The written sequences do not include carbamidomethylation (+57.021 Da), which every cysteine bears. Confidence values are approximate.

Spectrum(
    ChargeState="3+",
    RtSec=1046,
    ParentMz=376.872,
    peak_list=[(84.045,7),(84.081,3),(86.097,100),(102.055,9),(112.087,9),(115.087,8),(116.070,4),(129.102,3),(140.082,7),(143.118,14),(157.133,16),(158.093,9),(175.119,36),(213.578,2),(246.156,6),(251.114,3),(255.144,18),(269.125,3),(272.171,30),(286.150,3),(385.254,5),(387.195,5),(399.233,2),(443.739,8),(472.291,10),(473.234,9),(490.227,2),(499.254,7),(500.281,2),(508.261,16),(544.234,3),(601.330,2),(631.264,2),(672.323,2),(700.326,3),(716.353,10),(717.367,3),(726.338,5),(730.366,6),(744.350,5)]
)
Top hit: LEREESLPR
Estimated confidence: very strong, 99%
Other candidates: none found
PTMs: none; Monoisotopic mass: 1127.5935 Da; Explained intensity: 76%; Bond coverage: 8 of 8
Peak labels:
E-H2O immonium 84.045
L/I immonium 86.097
E immonium 102.055
R-NH3 immonium 112.087
y1-NH3 158.093
y1 175.119
y2-NH3 255.144
y2 272.171
int. ER 286.150
y3 385.254
b3 399.233
y7^2 443.739
y4 472.291
y8-H2O^2 499.254
y8^2 508.261
int. EREE 544.234
y5 601.330
a6 716.353
b6-H2O 726.338
y6 730.366
b6 744.350

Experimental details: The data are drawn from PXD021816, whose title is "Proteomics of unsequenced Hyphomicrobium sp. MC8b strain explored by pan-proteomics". Species sampled: Hyphomicrobium sp. MC8b. Proteolytic enzyme: trypsin. The experiment used Q Exactive HF as its mass spectrometer.